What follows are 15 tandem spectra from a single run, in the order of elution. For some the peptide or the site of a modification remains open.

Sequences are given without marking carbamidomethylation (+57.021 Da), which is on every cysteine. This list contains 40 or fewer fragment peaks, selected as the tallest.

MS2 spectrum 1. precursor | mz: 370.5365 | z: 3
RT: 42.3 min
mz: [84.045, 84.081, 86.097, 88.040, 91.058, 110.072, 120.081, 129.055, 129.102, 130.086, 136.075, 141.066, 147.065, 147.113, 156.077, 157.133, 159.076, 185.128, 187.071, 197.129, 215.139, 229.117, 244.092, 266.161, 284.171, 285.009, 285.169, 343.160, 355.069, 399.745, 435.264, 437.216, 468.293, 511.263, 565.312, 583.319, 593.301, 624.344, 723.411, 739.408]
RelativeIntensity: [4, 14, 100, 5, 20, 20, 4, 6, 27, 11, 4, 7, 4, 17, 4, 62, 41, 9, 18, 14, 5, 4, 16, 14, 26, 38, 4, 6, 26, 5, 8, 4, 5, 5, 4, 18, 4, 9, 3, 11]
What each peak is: no ion series assigned
Rank 1: no confident match

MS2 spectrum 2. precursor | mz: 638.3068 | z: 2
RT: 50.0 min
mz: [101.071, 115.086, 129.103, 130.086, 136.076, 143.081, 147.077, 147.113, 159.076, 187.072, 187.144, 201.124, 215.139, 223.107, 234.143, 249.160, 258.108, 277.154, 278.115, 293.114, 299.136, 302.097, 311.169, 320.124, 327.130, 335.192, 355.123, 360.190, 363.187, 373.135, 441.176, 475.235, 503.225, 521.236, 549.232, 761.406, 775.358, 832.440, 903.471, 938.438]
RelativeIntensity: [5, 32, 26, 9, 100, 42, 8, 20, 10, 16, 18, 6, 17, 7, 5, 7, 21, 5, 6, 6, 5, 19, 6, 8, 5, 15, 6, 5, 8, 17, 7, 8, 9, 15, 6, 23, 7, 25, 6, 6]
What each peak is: 147.113 (y1), 363.187 (y3), 761.406 (y7), 832.440 (y8), 903.471 (y9), 143.081 (b2), 258.108 (b3), 373.135 (b4), 129.103 (y1-H2O), 130.086 (y1-NH3), 355.123 (b4-H2O), 115.086 (a2), 302.097 (internal-ADD)
Rank 1: AADDAAGLS[Formyl]ISEK
Confidence: 0.80
Next best: something else (0.20)

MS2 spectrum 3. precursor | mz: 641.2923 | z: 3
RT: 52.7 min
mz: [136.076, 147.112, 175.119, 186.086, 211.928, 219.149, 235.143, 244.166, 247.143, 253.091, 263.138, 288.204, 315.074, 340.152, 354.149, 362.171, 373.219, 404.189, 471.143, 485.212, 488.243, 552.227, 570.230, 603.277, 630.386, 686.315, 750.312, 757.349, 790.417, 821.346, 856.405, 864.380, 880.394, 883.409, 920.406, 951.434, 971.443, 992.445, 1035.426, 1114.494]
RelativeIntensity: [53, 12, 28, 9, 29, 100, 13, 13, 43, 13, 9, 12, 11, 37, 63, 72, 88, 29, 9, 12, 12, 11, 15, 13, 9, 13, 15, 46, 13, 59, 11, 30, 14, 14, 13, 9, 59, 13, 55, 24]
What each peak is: 147.112 (y1), 244.166 (y2), 404.189 (y3), 880.394 (y7), 951.434 (y8), 1114.494 (y9), 253.091 (b2), 570.230 (b5), 354.149 (b6(2+)), 485.212 (b8(2+)), 552.227 (b5-H2O), 750.312 (b13-NH3(2+)), 136.076 (immonium Y)
Rank 1: HDVMSHVYAYGQQCPK isolated at M+2
Confidence: 0.99
Cleavages seen: 9 of 15

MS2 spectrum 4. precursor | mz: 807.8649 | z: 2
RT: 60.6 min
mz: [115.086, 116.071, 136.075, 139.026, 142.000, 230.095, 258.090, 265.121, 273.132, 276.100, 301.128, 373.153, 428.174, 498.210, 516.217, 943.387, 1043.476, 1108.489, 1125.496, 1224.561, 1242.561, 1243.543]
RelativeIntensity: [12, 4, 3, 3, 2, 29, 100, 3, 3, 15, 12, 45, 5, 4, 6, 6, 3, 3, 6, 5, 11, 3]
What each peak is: 116.071 (y1), 276.100 (y2), 373.153 (y3), 301.128 (b2), 516.217 (b4), 943.387 (b8), 1242.561 (b11), 258.090 (y2-H2O), 498.210 (b4-H2O), 1125.496 (b10-H2O), 1224.561 (b11-H2O), 273.132 (a2), 428.174 (internal-PSQD), 136.075 (immonium Y)
Rank 1: HYTNPSQDVTVPCP
Confidence: 0.90
Cleavages seen: 6 of 13

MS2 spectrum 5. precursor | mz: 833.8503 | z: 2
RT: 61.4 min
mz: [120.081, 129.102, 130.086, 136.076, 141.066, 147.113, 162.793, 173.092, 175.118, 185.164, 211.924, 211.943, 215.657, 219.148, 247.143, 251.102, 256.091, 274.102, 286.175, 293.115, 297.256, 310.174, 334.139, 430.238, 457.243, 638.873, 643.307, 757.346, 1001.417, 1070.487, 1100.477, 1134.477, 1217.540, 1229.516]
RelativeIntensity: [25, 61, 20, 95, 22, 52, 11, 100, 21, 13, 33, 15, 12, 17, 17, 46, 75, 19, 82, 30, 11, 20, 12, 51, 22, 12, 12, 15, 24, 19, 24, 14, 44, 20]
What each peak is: 147.113 (y1), 310.174 (y2), 457.243 (y3), 643.307 (y5), 757.346 (y6), 1001.417 (y8), 1100.477 (y9), 1229.516 (y10), 274.102 (b3), 129.102 (y1-H2O), 130.086 (y1-NH3), 141.066 (b2-H2O), 256.091 (b3-H2O), 293.115 (internal-YE), 334.139 (internal-GEF), 120.081 (immonium F), 136.076 (immonium Y)
Rank 1: GTDYEVDENGEFYK isolated at M+1
Confidence: 0.99
Cleavages seen: 9 of 13

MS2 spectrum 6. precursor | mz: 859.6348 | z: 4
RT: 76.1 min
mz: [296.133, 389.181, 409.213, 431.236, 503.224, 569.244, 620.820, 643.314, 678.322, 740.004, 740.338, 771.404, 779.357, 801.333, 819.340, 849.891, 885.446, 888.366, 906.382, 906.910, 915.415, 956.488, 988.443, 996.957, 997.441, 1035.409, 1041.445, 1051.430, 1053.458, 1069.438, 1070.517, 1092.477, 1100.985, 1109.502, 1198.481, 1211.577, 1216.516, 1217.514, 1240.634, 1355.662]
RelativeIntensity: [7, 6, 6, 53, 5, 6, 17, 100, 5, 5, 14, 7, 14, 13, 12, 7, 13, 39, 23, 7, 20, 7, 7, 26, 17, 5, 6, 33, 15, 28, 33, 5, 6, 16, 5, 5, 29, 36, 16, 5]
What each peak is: 431.236 (y4), 643.314 (y6), 771.404 (y7), 885.446 (y8), 956.488 (y9), 1070.517 (y10), 1240.634 (y12), 620.820 (y12(2+)), 1355.662 (y13), 678.322 (y13(2+)), 779.357 (y15(2+)), 915.415 (y18(2+)), 996.957 (y19(2+)), 1109.502 (y21(2+)), 740.004 (y21(3+)), 1092.477 (y29(3+)), 296.133 (b3), 409.213 (b4), 569.244 (b5), 819.340 (b7), 906.382 (b8), 1069.438 (b9), 1216.516 (b10), 888.366 (b15(2+)), 849.891 (y17-NH3(2+)), 906.910 (y18-NH3(2+)), 988.443 (y19-NH3(2+)), 1100.985 (y21-NH3(2+)), 801.333 (b7-H2O), 1051.430 (b9-H2O), 1198.481 (b10-H2O), 1041.445 (a9), 389.181 (internal-PQY), 503.224 (internal-PQYN), 740.338 (y21(3+) isotope), 1217.514 (b10 isotope)
Rank 1: ASHLCSYSYFPQYNGTSDDGINANKPDGQAR isolated at M+2
Confidence: 0.99
Cleavages seen: 20 of 30

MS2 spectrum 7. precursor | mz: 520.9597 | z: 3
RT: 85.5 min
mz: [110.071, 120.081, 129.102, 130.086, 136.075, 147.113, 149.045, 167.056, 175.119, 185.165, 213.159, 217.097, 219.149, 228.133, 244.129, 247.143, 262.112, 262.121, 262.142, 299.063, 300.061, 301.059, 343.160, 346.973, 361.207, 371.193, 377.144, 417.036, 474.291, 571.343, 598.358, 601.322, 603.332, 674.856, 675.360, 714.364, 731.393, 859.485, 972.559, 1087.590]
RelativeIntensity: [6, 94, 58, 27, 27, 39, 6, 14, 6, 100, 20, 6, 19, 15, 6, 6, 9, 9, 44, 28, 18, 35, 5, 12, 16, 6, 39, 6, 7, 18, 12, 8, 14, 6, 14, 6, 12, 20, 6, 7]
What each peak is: 147.113 (y1), 262.142 (y2), 361.207 (y3), 474.291 (y4), 603.332 (y5), 731.393 (y6), 859.485 (y7), 972.559 (y8), 601.322 (y10(2+)), 674.856 (y11(2+)), 213.159 (b2), 129.102 (y1-H2O), 130.086 (y1-NH3), 244.129 (y2-H2O), 714.364 (y6-NH3), 185.165 (a2), 219.149 (internal-VF-CO), 247.143 (internal-VF), 343.160 (internal-NDI), 371.193 (internal-QEL), 377.144 (internal-FND), 120.081 (immonium F)
Rank 1: IVFNDIKQELVDK
Confidence: 0.99
Cleavages seen: 10 of 12

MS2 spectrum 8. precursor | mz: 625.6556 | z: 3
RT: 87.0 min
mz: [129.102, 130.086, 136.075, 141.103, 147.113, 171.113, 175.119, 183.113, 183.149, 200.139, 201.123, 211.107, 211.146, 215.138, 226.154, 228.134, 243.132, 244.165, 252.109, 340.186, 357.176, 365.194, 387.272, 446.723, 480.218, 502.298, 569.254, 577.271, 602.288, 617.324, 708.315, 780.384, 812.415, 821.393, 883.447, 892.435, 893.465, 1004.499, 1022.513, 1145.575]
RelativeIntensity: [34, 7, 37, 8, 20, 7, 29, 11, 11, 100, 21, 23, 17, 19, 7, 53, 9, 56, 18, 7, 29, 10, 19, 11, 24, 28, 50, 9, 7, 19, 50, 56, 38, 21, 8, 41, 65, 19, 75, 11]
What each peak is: 147.113 (y1), 244.165 (y2), 602.288 (y5), 812.415 (y7), 883.447 (y8), 252.109 (b2), 365.194 (b3), 480.218 (b4), 577.271 (b5), 708.315 (b6), 821.393 (b7), 892.435 (b8), 446.723 (b8(2+)), 129.102 (y1-H2O), 130.086 (y1-NH3), 226.154 (y2-H2O), 340.186 (internal-PLE), 357.176 (internal-LEN), 569.254 (internal-PLEND)
Rank 1: NHIDPMLAVAPLENDPK isolated at M+1
Confidence: 0.99
Cleavages seen: 12 of 16

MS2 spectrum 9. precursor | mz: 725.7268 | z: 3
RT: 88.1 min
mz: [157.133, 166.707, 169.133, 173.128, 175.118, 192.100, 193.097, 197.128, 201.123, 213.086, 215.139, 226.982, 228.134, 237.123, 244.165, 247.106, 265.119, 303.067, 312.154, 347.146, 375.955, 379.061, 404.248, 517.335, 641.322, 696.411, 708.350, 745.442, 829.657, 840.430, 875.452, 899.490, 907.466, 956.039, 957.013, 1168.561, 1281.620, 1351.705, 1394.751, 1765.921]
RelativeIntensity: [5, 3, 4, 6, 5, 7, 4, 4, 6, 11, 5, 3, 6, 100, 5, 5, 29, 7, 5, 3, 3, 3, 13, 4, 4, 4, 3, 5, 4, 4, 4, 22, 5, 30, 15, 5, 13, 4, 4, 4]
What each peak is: 404.248 (y4), 517.335 (y5), 745.442 (y7), 899.490 (y17(2+)), 956.039 (y18(2+)), 265.119 (b2), 1394.751 (y14-NH3), 247.106 (b2-H2O), 237.123 (a2), 169.133 (internal-PV-CO), 173.128 (internal-TV-CO), 197.128 (internal-PV), 201.123 (internal-TV), 215.139 (internal-IT), 228.134 (internal-VQ)
Rank 1: TYITERPVQEGGVDLLGTVK
Confidence: 0.90
Cleavages seen: 5 of 19

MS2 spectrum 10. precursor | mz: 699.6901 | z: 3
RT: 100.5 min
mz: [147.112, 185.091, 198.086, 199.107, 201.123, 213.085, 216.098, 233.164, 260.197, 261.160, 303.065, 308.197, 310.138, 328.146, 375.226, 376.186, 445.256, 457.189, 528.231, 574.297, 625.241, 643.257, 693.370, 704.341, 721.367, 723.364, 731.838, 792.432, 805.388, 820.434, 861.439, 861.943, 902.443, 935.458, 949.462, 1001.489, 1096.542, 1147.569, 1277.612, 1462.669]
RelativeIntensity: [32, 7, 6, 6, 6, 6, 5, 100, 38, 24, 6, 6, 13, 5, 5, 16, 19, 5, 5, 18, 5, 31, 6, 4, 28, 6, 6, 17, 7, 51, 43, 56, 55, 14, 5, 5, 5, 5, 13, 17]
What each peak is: no ion series assigned
Rank 1: no reliable match

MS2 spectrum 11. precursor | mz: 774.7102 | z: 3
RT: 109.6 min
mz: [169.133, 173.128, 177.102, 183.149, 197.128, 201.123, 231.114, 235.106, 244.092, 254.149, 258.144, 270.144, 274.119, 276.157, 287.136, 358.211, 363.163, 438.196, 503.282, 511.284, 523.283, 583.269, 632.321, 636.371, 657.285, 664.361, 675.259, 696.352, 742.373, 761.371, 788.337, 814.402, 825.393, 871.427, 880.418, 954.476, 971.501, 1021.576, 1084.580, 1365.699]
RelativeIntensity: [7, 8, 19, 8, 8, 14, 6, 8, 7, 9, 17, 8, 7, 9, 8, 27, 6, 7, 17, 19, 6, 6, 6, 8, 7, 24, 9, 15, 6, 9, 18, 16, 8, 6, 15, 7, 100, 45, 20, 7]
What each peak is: 276.157 (y2), 503.282 (y4), 632.321 (y5), 761.371 (y6), 971.501 (y8), 1084.580 (y9), 1365.699 (y12), 814.402 (y14(2+)), 363.163 (b4), 258.144 (y2-H2O), 954.476 (y8-NH3), 583.269 (internal-PIEEN), 696.352 (internal-PIEENI)
Rank 1: AGFSSIMFDGSHLPIEENIEK isolated at M+1
Confidence: 0.90
Cleavages seen: 9 of 20

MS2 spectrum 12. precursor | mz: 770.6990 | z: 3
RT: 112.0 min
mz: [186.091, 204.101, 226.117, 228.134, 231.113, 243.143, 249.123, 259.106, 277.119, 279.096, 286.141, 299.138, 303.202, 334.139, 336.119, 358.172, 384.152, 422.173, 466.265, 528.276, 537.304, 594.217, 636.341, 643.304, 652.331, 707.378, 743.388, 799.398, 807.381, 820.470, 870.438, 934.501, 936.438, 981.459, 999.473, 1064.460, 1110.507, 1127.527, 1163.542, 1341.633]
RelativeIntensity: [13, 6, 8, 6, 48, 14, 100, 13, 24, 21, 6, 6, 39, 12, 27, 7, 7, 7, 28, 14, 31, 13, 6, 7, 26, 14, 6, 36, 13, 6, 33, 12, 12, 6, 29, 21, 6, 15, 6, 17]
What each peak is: 303.202 (y3), 466.265 (y4), 537.304 (y5), 652.331 (y6), 799.398 (y7), 870.438 (y8), 999.473 (y9), 1127.527 (y10), 1341.633 (y12), 277.119 (b2), 981.459 (y9-H2O), 1110.507 (y10-NH3), 259.106 (b2-H2O), 422.173 (b3-H2O), 594.217 (b5-H2O), 1064.460 (b9-H2O), 1163.542 (b10-H2O), 249.123 (a2), 228.134 (internal-LN), 279.096 (internal-YD), 286.141 (internal-DGL), 334.139 (internal-AFD), 336.119 (internal-YDG), 358.172 (internal-NKD)
Rank 1: EFYDGLNKDVQEAFDAYGVK isolated at M+2
Confidence: 0.99
Cleavages seen: 10 of 19

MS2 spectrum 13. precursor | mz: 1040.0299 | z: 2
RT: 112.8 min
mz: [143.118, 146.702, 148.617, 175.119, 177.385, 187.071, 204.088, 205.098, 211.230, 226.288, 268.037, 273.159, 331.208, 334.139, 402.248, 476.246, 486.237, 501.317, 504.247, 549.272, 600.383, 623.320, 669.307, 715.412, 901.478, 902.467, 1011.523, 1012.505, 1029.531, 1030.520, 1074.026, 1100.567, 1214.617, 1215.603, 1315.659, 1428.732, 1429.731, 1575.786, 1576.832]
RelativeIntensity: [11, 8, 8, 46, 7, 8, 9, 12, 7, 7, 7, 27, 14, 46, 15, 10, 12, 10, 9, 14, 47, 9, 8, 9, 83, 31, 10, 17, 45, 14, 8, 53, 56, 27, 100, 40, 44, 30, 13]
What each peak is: 175.119 (y1), 331.208 (y3), 402.248 (y4), 501.317 (y5), 600.383 (y6), 715.412 (y7), 901.478 (y9), 1029.531 (y10), 1100.567 (y11), 1214.617 (y12), 1315.659 (y13), 1428.732 (y14), 1575.786 (y15), 1011.523 (y19(2+)), 504.247 (b5), 1012.505 (y10-NH3), 486.237 (b5-H2O), 143.118 (a2), 187.071 (internal-GE), 205.098 (internal-FG), 334.139 (internal-FGE), 1429.731 (y14 isotope)
Rank 1: GLFGEFLTNAQGEDVVAGVR
Confidence: 0.99
Cleavages seen: 14 of 19

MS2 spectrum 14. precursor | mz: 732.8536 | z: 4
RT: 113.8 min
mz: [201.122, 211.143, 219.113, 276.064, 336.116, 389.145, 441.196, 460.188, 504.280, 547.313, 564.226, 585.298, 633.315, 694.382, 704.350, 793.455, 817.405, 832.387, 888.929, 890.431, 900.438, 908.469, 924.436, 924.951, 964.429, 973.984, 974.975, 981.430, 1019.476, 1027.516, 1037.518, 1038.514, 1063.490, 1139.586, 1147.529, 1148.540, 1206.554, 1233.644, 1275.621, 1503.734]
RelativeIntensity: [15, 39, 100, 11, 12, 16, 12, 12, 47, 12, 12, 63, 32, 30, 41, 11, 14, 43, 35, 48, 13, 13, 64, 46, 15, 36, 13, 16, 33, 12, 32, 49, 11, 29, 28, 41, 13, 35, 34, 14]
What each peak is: 504.280 (y5), 633.315 (y6), 704.350 (y7), 890.431 (y8), 1019.476 (y9), 1147.529 (y10), 1275.621 (y11), 1503.734 (y13), 832.387 (y14(2+)), 888.929 (y15(2+)), 924.436 (y16(2+)), 973.984 (y17(2+)), 1038.514 (y18(2+)), 1148.540 (y20(2+)), 219.113 (b2), 981.430 (b9), 1063.490 (b10-NH3), 276.064 (internal-CD), 336.116 (internal-DGY), 389.145 (internal-LCD)
Rank 1: AFAQVDGYEVALCDIKQEWAEGGKDK isolated at M+1
Confidence: 0.99
Cleavages seen: 15 of 25

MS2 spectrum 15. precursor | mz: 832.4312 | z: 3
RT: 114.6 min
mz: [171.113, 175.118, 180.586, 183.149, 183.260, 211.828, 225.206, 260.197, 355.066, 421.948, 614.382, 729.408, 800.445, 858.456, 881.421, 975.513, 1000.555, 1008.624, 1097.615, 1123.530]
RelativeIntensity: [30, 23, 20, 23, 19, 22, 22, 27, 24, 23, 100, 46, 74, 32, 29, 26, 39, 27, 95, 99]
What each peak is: 260.197 (y2), 614.382 (y6), 729.408 (y7), 800.445 (y8), 1000.555 (y10), 1097.615 (y11), 881.421 (b8), 1123.530 (b10), 171.113 (internal-GI)
Rank 1: EGILEAHMLEICPSIADGPISIK isolated at M+2
Confidence: 0.90
Cleavages seen: 8 of 22

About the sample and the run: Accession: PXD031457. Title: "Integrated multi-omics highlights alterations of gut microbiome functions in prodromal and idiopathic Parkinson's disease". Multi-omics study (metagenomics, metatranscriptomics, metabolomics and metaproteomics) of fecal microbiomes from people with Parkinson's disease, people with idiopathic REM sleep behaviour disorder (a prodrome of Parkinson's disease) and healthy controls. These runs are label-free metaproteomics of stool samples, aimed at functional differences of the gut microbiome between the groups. Experimental condition: organism: human gut metagenome; material: feces. The proteins underwent trypsin digestion. The mass spectrometer used for acquisition was Q Exactive HF.